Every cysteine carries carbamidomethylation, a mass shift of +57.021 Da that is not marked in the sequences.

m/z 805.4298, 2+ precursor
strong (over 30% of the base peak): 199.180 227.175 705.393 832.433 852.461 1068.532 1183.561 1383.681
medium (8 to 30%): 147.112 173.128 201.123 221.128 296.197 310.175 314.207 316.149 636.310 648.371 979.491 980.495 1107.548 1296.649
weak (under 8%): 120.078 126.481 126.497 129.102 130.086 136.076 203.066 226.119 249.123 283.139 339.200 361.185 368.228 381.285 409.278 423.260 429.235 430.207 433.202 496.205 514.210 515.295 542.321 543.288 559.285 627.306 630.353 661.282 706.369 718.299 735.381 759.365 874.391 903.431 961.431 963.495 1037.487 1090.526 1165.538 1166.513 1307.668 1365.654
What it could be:
  LISLDSEFGPQLYK: almost certain
Modified residues: none | Elemental formula: C75H116N16O23 | Explained intensity: 81% | Backbone bonds with an ion: 10 of 13 | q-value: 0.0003 | Organism: Sordaria macrospora | Precursor neutral mass: 1608.845 Da | Stretches of unproven order: S6-E7, P10-Q11
Ions assigned: 147.112 -> y_1 +K | 310.175 -> y_2 +Y | 423.260 -> y_3 +L | 648.371 -> y_5 +PQ | 705.393 -> y_6 +G | 852.461 -> y_7 +F | 1068.532 -> y_9 +SE | 1183.561 -> y_10 +D | 1296.649 -> y_11 +L | 1383.681 -> y_12 +S | 227.175 -> b_2 +LI | 314.207 -> b_3 +S | 542.321 -> b_5 +LD | 129.102 -> y_1-H2O | 130.086 -> y_1-NH3 | 963.495 -> y_8-H2O | 1365.654 -> y_12-H2O | 296.197 -> b_3-H2O | 409.278 -> b_4-H2O | 199.180 -> a_2 | 173.128 -> internal IS-CO | 201.123 -> internal IS | 203.066 -> internal DS | 226.119 -> internal PQ | 283.139 -> internal GPQ | 316.149 -> internal SLD | 339.200 -> internal PQL | 429.235 -> internal ISLD | 430.207 -> internal FGPQ | 120.078 -> immonium F | 136.076 -> immonium Y

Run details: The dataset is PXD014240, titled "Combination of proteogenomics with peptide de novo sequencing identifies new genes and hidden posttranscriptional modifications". The origin of the sample is Sordaria macrospora. Sample details: strain: R19027 (wild type); genotype: wild type; genome: PRJNA391581; material: mycelium; time: 7 days; medium: BMM liquid medium; method: trypsin digestion, pH 8. The digestion used trypsin.